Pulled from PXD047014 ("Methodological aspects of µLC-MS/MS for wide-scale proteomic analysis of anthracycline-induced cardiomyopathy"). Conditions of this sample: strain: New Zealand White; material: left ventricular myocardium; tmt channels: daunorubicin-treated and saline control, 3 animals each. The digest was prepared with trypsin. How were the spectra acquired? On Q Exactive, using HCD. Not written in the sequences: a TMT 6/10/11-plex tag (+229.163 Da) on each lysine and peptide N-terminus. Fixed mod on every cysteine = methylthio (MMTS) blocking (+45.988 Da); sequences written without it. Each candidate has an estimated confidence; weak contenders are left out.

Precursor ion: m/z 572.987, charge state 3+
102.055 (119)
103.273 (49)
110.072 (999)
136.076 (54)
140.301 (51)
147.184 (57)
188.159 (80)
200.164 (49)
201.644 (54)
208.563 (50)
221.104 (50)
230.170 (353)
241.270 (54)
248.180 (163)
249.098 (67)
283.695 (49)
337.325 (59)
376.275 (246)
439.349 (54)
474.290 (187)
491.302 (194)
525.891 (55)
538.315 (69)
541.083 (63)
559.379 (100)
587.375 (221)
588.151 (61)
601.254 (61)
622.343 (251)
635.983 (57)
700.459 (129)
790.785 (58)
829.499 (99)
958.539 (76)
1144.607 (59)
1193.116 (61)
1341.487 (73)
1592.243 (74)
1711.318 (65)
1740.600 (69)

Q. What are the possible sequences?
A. PFILEEHMDK (0.99)

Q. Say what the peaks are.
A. {"102.055": "Imm-E", "110.072": "Imm-H", "230.170": "cleaved tag", "376.275": "y1", "474.290": "b2", "491.302": "y2", "559.379": "a3", "587.375": "b3", "622.343": "y3", "700.459": "b4", "829.499": "b5", "958.539": "b6"}